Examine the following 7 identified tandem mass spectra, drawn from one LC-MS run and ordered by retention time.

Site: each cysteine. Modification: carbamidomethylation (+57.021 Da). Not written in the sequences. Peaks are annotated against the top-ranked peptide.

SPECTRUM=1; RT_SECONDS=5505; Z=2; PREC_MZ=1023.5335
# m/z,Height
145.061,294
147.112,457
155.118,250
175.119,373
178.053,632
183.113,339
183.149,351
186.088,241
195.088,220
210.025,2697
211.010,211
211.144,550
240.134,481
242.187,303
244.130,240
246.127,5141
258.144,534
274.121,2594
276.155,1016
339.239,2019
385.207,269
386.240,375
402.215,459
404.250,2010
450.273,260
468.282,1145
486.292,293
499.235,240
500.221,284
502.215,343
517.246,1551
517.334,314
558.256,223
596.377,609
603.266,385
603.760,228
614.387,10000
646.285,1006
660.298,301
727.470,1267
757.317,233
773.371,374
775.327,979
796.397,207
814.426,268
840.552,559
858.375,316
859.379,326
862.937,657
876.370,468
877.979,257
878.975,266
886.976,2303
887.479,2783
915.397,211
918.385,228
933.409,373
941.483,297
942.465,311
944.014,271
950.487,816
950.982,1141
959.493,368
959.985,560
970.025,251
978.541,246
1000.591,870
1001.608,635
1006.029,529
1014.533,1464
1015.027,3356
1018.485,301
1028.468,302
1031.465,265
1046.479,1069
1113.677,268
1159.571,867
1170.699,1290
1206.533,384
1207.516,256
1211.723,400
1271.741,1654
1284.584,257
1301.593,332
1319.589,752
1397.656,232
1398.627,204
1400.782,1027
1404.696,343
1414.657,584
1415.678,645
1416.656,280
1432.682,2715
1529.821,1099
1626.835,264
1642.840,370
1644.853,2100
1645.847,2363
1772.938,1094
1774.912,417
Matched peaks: 147.11 y1; 183.15 int(LP-CO); 211.14 int(LP); 242.19 int(IK); 244.13 int(KD); 246.13 a2; 258.14 y2-H2O; 274.12 b2; 276.16 y2; 339.24 int(PLK); 386.24 y3-H2O; 402.22 b3; 404.25 y3; 468.28 int(PLKE); 499.24 b4-H2O; 500.22 b4-NH3; 502.22 int(KDEE); 517.25 b4; 517.33 y4; 596.38 y5-H2O; 603.76 b10(2+); 614.39 y5; 646.29 b5; 660.30 b11(2+); 727.47 y6; 757.32 b6-H2O; 775.33 b6; 814.43 y14-NH3(2+); 840.55 y7; 858.38 b7-H2O; 859.38 b7-H2O iso1; 876.37 b7; 877.98 y15-H2O(2+); 886.98 y15(2+); 887.48 y15(2+) iso1; 915.40 b8-H2O; 933.41 b8; 941.48 b16-H2O(2+); 950.49 b16(2+); 950.98 b16(2+) iso1; 1000.59 y8; 1014.53 prec-H2O(2+); 1015.03 prec-NH3(2+); 1018.49 a9; 1028.47 b9-H2O; 1046.48 b9; 1113.68 y9; 1170.70 y10; 1271.74 y11; 1301.59 b11-H2O; 1319.59 b11; 1400.78 y12; 1414.66 b12-H2O; 1432.68 b12; 1529.82 y13; 1626.84 y14-H2O; 1644.85 y14; 1645.85 y14 iso1; 1772.94 y15
Putative IDs:
1) CIKDEETGLCLLPLKEK (prob. 0.99)

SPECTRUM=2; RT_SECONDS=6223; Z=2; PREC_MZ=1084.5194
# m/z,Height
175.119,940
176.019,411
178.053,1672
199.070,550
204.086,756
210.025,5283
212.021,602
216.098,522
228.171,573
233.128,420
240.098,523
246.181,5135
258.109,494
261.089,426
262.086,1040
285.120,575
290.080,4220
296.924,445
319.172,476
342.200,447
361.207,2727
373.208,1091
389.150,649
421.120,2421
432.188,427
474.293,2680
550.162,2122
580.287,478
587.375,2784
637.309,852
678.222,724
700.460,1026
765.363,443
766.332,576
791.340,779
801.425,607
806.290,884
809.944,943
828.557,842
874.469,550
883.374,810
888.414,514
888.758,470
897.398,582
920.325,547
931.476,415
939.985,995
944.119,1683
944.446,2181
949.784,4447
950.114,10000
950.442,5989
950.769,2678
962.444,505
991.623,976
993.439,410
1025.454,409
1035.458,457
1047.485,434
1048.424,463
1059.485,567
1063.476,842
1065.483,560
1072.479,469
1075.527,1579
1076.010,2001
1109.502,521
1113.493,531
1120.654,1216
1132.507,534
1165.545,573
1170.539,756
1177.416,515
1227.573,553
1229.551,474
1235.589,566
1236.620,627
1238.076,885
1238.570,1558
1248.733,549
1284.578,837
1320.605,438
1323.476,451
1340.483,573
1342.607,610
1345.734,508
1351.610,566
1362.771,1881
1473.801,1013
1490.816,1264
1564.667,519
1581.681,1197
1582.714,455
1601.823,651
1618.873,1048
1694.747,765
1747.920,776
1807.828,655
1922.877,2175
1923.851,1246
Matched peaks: 228.17 y2-H2O; 240.10 int(EQ-H2O); 246.18 y2; 258.11 int(EQ); 261.09 int(EM); 262.09 a2; 290.08 b2; 342.20 int(LLD); 361.21 y3; 389.15 int(MEQ); 421.12 b3; 474.29 y4; 550.16 b4; 587.38 y5; 678.22 b5; 700.46 y6; 791.34 b12(2+); 801.43 y13-NH3(2+); 806.29 b6; 809.94 y13(2+); 828.56 y7; 874.47 y14(2+); 920.33 b7; 931.48 y15-NH3(2+); 939.99 y15(2+); 991.62 y8; 1075.53 prec-H2O(2+); 1076.01 prec-NH3(2+); 1120.65 y9; 1177.42 b9; 1248.73 y10; 1323.48 b10-NH3; 1340.48 b10; 1345.73 y11-NH3; 1362.77 y11; 1473.80 y12-NH3; 1490.82 y12; 1564.67 b12-NH3; 1581.68 b12; 1618.87 y13; 1694.75 b13; 1747.92 y14; 1807.83 b14; 1922.88 b15
Putative IDs:
1) CEMEQQNQEYKILLDVK (prob. 0.99)

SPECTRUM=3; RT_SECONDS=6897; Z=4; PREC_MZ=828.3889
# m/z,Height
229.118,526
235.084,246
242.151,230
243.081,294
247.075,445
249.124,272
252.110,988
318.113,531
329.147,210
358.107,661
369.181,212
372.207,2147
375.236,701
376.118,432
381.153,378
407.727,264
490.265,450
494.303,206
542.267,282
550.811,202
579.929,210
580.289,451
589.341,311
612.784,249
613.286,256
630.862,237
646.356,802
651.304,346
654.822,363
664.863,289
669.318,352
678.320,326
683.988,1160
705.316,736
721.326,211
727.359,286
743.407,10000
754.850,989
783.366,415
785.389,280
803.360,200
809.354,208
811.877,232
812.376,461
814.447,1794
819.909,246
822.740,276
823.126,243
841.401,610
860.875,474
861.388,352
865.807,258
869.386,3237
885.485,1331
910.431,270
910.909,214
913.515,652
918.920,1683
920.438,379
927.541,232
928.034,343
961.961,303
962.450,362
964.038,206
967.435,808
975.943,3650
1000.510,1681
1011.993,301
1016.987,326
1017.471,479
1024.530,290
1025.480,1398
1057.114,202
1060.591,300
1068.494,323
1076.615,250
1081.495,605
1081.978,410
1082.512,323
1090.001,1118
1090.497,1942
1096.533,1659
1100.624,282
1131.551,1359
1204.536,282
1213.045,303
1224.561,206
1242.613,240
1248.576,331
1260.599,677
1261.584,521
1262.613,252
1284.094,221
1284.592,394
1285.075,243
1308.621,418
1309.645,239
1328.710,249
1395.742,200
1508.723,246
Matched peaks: 229.12 int(VE); 235.08 b2-NH3; 247.08 int(MD); 252.11 b2; 318.11 int(MDA); 329.15 int(DVN); 358.11 int(EMD-H2O); 369.18 int(PGVD); 372.21 y7(2+); 375.24 y3; 376.12 int(EMD); 381.15 b3; 407.73 y8(2+); 490.27 y4; 579.93 b16(3+); 589.34 y5; 612.78 b10(2+); 613.29 b10(2+) iso1; 646.36 y6; 683.99 b19(3+); 705.32 b12(2+); 743.41 y7; 754.85 b13(2+); 783.37 b14(2+); 803.36 b15-NH3(2+); 811.88 b15(2+); 812.38 b15(2+) iso1; 814.45 y8; 860.88 b16-NH3(2+); 869.39 b16(2+); 885.49 y9; 918.92 b17(2+); 967.44 b18-NH3(2+); 975.94 b18(2+); 1000.51 y10; 1025.48 b19(2+); 1081.50 b20-NH3(2+); 1090.00 b20(2+); 1090.50 b20(2+) iso1; 1131.55 y11; 1204.54 b22-NH3(2+); 1213.05 b22(2+); 1224.56 b10; 1260.60 y12; 1284.09 b24(2+); 1284.59 b24(2+) iso1; 1508.72 b13
Putative IDs:
1) NHEEEMNALRGQVGGDVNVEMDAAPGVDLSR selected as M+1 (prob. 0.90)

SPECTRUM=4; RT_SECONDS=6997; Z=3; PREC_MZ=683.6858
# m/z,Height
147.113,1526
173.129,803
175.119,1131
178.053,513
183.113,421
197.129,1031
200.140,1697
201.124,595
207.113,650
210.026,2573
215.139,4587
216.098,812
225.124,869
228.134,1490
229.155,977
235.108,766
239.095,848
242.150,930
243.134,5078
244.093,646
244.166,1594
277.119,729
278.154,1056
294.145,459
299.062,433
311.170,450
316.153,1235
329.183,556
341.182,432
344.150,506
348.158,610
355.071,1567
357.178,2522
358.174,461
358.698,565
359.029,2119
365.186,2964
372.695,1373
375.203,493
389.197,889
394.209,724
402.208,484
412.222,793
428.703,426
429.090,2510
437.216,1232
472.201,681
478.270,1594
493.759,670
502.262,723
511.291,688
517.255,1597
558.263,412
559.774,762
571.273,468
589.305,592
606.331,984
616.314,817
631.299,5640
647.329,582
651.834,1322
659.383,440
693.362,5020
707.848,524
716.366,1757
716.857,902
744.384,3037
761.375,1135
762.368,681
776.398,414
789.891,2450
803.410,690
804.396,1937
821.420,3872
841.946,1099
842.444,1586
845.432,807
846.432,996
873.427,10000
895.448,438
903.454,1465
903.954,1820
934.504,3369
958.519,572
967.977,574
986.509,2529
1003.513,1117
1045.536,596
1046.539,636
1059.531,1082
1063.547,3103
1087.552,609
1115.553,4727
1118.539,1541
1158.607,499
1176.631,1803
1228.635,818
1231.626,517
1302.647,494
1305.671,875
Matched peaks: 147.11 y1; 173.13 int(LS-CO); 183.11 int(LS-H2O); 200.14 int(NL-CO); 201.12 int(LS); 215.14 int(LE-CO); 216.10 int(QS); 225.12 int(LE-H2O); 228.13 int(NL); 242.15 int(LQ); 243.13 int(LE); 278.15 y2; 311.17 int(LQS-H2O); 316.15 b5(2+); 329.18 int(LQS); 348.16 y3-NH3; 357.18 int(NLE); 365.19 y3; 372.70 b6(2+); 389.20 b3; 402.21 y7-H2O(2+); 428.70 b7-NH3(2+); 437.22 b7(2+); 478.27 y4; 493.76 b8(2+); 517.26 b4; 589.31 y5-NH3; 606.33 y5; 631.30 b5; 693.36 y6; 744.38 b6; 803.41 y7-H2O; 804.40 y7-NH3; 821.42 y7; 845.43 a7; 873.43 b7; 934.50 y8; 958.52 a8; 986.51 b8; 1045.54 y9-H2O; 1046.54 y9-H2O iso1; 1063.55 y9; 1087.55 a9; 1115.55 b9; 1176.63 y10; 1228.64 b10; 1305.67 y11
Putative IDs:
1) RTMQNLEIELQSQLSMK (prob. 0.99)

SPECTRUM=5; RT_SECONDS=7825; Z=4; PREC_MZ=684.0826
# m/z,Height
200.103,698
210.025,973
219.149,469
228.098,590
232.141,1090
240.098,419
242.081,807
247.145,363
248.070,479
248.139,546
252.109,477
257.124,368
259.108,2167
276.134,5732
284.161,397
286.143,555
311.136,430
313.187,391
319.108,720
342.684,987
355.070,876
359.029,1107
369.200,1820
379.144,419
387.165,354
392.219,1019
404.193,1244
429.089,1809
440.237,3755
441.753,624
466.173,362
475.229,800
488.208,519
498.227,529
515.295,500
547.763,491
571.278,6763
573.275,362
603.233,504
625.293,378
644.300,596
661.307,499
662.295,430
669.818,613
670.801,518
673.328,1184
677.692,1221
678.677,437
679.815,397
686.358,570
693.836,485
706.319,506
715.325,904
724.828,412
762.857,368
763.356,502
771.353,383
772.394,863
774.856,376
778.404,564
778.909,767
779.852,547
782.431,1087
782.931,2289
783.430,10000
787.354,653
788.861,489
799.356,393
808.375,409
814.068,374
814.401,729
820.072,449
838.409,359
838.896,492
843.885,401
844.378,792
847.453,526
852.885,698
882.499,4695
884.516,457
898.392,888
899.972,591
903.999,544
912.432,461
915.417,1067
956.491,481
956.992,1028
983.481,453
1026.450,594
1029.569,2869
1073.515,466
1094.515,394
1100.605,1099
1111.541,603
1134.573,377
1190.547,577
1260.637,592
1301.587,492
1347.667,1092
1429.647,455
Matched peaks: 200.10 int(QA); 219.15 int(FV-CO); 232.14 y2; 247.15 int(FV); 248.07 int(SC); 248.14 a2; 257.12 int(QQ); 259.11 b2-NH3; 276.13 b2; 284.16 int(PVS); 286.14 y5(2+); 313.19 int(QAI); 319.11 int(SCA); 342.68 y6(2+); 369.20 y3; 379.14 int(CAF); 387.17 b3-NH3; 392.22 y7(2+); 404.19 b3; 440.24 y4; 441.75 y8(2+); 466.17 int(SCAF); 475.23 b4; 488.21 int(DSRE); 571.28 y5; 644.30 b11(2+); 662.30 int(PVSCAF); 693.84 b12(2+); 772.39 y14(2+); 783.43 y7; 820.07 y22(3+); 843.89 b15-H2O(2+); 844.38 b15-NH3(2+); 852.89 b15(2+); 882.50 y8; 1029.57 y9; 1073.52 y19(2+); 1100.61 y10; 1190.55 b10; 1260.64 y11; 1347.67 y12
Putative IDs:
1) FQQAIDSREDPVSCAFVVLMAHGR (prob. 0.90)

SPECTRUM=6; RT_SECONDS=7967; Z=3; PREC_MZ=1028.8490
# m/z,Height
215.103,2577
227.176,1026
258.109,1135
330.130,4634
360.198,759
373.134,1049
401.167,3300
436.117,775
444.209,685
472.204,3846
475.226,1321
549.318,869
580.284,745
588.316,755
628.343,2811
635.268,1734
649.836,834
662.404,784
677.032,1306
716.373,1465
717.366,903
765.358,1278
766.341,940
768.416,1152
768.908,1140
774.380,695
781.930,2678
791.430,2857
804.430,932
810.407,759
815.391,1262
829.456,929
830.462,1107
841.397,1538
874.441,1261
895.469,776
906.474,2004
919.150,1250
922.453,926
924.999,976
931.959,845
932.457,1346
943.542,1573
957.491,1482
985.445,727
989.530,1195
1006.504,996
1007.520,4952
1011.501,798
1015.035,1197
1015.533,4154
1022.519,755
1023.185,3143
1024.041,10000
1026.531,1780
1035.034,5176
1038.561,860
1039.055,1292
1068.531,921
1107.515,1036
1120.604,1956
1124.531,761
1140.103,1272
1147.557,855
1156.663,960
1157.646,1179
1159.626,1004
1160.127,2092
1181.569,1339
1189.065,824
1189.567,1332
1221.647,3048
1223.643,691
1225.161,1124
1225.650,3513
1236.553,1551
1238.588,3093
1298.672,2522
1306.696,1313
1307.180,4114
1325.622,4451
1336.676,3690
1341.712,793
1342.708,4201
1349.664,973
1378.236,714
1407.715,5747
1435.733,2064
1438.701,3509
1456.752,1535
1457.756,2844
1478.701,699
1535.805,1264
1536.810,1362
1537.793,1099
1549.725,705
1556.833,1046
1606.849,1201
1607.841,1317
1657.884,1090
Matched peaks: 215.10 b2; 258.11 int(DAA); 330.13 b3; 401.17 b4; 444.21 a5; 472.20 b5; 549.32 y4; 635.27 b6; 662.40 y5; 768.42 y13(2+); 791.43 y6; 874.44 b16(2+); 906.47 y7; 931.96 b17(2+); 932.46 b17(2+) iso1; 1007.52 y8; 1022.52 prec-H2O(3+); 1038.56 y18(2+); 1039.06 y18(2+) iso1; 1107.52 b10; 1120.60 y9; 1159.63 y20(2+); 1160.13 y20(2+) iso1; 1221.65 y10; 1225.16 y21(2+); 1236.55 b11; 1306.70 y22(2+); 1336.68 y11; 1349.66 b12; 1407.72 y12; 1535.81 y13; 1536.81 y13 iso1; 1606.85 y14; 1607.84 y14 iso1
Putative IDs:
1) DVDAAYMNKVELQAKADTLTDEINFLR selected as M+1 (prob. 0.90)

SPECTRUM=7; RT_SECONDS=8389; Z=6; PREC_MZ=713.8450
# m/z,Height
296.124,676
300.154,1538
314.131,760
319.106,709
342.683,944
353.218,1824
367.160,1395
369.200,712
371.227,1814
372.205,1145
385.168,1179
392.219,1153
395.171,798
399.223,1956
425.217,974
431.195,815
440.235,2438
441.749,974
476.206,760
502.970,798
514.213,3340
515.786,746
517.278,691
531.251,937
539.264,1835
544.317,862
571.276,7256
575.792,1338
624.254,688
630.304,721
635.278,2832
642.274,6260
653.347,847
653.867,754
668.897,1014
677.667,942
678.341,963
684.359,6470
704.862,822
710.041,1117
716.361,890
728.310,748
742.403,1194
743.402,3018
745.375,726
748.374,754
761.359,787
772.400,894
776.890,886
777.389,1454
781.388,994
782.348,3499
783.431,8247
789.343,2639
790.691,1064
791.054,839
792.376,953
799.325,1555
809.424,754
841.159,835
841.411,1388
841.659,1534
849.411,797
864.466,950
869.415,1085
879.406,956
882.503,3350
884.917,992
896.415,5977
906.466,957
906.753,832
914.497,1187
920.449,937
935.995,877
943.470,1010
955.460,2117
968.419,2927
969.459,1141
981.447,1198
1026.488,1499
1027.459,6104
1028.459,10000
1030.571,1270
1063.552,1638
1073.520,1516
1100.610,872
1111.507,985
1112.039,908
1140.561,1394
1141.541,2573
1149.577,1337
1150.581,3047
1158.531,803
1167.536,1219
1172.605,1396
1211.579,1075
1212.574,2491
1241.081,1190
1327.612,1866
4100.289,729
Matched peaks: 296.12 b3-H2O; 300.15 int(AID); 314.13 b3; 319.11 int(SCA); 342.68 y6(2+); 353.22 int(LEK-H2O); 367.16 b4-H2O; 369.20 y3; 371.23 int(LEK); 385.17 b4; 392.22 y7(2+); 440.24 y4; 441.75 y8(2+); 514.21 b5; 571.28 y5; 624.25 b6-H2O; 642.27 b6; 677.67 y18(3+); 684.36 y6; 772.40 y14(2+); 777.39 y21(3+); 783.43 y7; 789.34 b7; 882.50 y8; 1073.52 y19(2+); 1100.61 y10
Putative IDs:
1) DPTAEQFQEELEKFQQAIDSREDPVSCAFVVLMAHGR (prob. 0.90)

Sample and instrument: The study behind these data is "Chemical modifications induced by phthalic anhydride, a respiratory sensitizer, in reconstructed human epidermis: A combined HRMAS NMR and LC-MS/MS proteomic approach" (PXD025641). Sample source (organism): Homo sapiens. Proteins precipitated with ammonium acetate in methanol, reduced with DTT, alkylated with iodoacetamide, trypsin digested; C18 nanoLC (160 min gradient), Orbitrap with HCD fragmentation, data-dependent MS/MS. Sample conditions: material: reconstructed human epidermis. Proteolysis: trypsin. The peptides were measured on Q Exactive HF.